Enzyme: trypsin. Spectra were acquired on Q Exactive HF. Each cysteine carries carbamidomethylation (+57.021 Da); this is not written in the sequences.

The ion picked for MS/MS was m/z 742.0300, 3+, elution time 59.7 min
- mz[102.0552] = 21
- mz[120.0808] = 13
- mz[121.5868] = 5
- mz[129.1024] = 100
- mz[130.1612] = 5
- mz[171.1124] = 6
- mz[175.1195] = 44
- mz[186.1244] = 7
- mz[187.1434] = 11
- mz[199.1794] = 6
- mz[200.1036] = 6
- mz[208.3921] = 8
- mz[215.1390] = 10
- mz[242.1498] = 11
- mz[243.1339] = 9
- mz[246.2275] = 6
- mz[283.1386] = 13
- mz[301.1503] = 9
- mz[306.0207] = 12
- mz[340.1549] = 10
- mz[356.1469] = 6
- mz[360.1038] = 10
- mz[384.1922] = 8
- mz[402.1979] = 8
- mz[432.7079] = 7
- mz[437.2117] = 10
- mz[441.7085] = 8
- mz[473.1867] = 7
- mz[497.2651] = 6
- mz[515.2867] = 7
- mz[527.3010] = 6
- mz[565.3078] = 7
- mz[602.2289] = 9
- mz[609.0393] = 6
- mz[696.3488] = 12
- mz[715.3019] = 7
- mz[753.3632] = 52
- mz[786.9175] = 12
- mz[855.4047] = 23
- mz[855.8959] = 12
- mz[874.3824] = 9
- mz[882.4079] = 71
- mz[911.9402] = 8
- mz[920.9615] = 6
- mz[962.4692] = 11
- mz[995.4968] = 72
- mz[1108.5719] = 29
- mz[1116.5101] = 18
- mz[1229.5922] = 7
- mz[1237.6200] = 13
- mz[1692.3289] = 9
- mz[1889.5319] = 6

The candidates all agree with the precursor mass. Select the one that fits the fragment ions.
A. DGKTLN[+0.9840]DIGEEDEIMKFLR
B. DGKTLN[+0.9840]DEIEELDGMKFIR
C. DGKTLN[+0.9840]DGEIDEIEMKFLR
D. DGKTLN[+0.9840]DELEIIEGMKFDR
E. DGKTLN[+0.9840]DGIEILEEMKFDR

The answer is D.

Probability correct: 90%
Labelled peaks: 175.12 [y1], 437.21 [y3], 565.31 [y4], 696.35 [y5], 753.36 [y6], 882.41 [y7], 441.71 [y7^2], 995.50 [y8], 1108.57 [y9], 1237.62 [y10], 855.40 [y14^2], 911.94 [y15^2], 962.47 [y16^2], 301.15 [b3], 402.20 [b4], 515.29 [b5], 874.38 [b8], 1116.51 [b10], 1229.59 [b11], 432.71 [y7-18^2], 283.14 [b3-18], 384.19 [b4-18], 497.27 [b5-18], 186.12 [GK internal], 187.14 [TL-28 internal], 215.14 [TL internal], 243.13 [EL internal], 360.10 [N[+0.9840]DE internal], 473.19 [LN[+0.9840]DE internal], 102.06 [E immonium], 120.08 [F immonium]